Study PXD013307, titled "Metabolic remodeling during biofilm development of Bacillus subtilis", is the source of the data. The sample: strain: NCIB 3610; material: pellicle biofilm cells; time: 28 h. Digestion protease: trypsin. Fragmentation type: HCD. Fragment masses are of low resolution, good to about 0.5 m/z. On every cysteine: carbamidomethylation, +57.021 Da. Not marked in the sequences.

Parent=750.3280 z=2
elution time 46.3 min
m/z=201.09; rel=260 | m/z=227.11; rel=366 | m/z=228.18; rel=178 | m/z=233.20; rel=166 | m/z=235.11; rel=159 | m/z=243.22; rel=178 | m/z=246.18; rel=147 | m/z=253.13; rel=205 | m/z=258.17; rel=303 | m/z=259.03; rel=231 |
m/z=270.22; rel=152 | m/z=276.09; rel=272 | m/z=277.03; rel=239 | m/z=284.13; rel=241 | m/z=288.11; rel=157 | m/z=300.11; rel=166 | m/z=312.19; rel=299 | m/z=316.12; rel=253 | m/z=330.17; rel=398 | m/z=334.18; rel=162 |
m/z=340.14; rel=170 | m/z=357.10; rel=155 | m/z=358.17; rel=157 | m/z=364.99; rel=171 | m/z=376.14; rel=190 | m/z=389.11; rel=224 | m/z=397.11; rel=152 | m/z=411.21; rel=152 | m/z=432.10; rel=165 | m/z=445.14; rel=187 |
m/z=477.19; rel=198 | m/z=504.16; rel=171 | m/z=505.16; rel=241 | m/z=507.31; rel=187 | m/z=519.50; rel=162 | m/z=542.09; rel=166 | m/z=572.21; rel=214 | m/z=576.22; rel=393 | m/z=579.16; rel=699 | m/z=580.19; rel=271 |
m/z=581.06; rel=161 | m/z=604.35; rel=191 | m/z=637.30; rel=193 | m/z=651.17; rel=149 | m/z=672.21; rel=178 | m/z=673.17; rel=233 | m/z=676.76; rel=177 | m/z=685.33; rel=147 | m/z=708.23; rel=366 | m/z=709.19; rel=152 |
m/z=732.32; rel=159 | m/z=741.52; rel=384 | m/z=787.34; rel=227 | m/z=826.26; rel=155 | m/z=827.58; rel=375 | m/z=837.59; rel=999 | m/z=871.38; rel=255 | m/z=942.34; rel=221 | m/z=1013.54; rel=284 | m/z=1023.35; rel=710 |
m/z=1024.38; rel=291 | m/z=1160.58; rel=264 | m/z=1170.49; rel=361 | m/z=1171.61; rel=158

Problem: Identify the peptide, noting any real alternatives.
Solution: EAEFWEEFQER (99%)

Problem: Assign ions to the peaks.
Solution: 201.09 b(2), 312.19 b(3)-H2O, 330.17 b(3), 432.10 y(3), 477.19 b(4), 579.16 y(4), 580.19 y(4) isotope, 708.23 y(5), 709.19 y(5) isotope, 741.52 precursor-H2O++, 837.59 y(6), 1023.35 y(7), 1024.38 y(7) isotope, 1170.49 y(8), 1171.61 y(8) isotope

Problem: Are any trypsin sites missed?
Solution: No missed sites.

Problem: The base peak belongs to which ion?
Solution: It is y(6) at m/z 837.59: the last 6 residues (EEFQER), charge 1+.

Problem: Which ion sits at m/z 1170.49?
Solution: The annotation at m/z 1170.49 is y(8), which stands for the last 8 residues (FWEEFQER), charge 1+.